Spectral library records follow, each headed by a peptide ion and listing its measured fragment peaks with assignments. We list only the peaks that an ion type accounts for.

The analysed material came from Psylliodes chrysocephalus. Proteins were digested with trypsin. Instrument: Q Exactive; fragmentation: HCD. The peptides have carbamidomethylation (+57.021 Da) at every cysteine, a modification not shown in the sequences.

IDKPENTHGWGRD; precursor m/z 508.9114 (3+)
110.0716 9 H immonium
201.1231 8 a2
229.1183 9 b2
347.1672 7 y3
364.1659 7 y6++
432.8754 14 y11+++
457.2302 17 internal-GWGR
471.2159 12 y12+++
503.2405 9 precursor-NH3+++
536.2291 4 y9++
575.7533 8 y10-H2O++
576.2513 11 y10-NH3++
584.7606 100 y10++
590.2681 31 y5
648.8076 17 y11++
706.3217 19 y12++
727.3235 9 y6
1168.5029 8 y10
How sure: very strong, 99%

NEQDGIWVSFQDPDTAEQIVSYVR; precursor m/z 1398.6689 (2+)
244.0927 10 b2
274.1874 7 y2
372.1509 9 b3
437.2510 8 y3
487.1772 7 b4
524.2831 29 y4
527.1731 9 b5-NH3
544.1990 13 b5
623.3500 21 y5
629.2889 18 a6
639.2739 6 b6-H2O
640.2584 19 b6-NH3
657.2836 23 b6
736.4356 10 y6
825.3485 6 b7-H2O
826.3374 16 b7-NH3
843.3624 16 b7
864.4953 12 y7
925.4065 11 b8-NH3
942.4313 20 b8
993.5389 11 y8
1064.5779 9 y9
1165.6215 19 y10
1377.7013 100 y12
1492.7289 31 y13
1603.7521 7 y14-NH3
1620.7844 22 y14
1767.8601 21 y15
1854.8947 75 y16
1953.9628 25 y17
2140.0303 28 y18
How sure: strong, 90%

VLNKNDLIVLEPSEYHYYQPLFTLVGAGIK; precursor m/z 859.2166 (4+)
243.1338 13 internal-LE
293.1124 10 internal-EY
445.2781 24 y5
455.7709 13 b8++
505.3055 19 b9++
544.3478 23 y6
558.3475 10 y11++
614.2588 11 internal-PSEYH
657.4307 15 y7
684.3690 12 b6
758.4795 27 y8
776.4272 100 y14-H2O++
777.3173 10 internal-PSEYHY
797.4534 48 b7
905.5491 42 y9
910.5364 69 b8
1009.6067 44 b9
1092.0646 84 y19++
1115.6884 45 y11
1147.5845 19 y20-H2O++
1156.5941 12 y20++
1160.0945 16 b19++
1213.1299 16 y21++
1243.7499 10 y12
1251.7396 8 b11
1406.8065 15 y13
1569.8756 12 y14
How sure: very strong, 99%

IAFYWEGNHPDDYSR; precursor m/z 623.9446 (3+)
136.0758 42 Y immonium
157.1336 55 a2
159.0917 30 W immonium
175.1190 21 y1
185.1284 60 b2
191.1178 9 internal-AF-CO
219.1129 9 internal-AF
283.1440 45 internal-FY-CO
311.1387 13 internal-FY
316.1282 8 internal-WE
322.1541 10 internal-YW-CO
332.1969 22 b3
350.1497 11 internal-YW
425.2143 30 y3
530.7255 25 y9++
540.2444 21 y4
586.2371 15 y10-H2O++
595.2466 35 y10++
679.7725 26 y11-NH3++
688.2864 100 y11++
752.3207 96 y6
761.3069 9 y12-NH3++
769.8176 53 y12++
843.3520 46 y13++
878.8704 24 y14++
889.3803 24 y7
1003.4315 8 y8
1060.4443 27 y9
1189.4867 20 y10
1375.5680 10 y11
How sure: very strong, 99%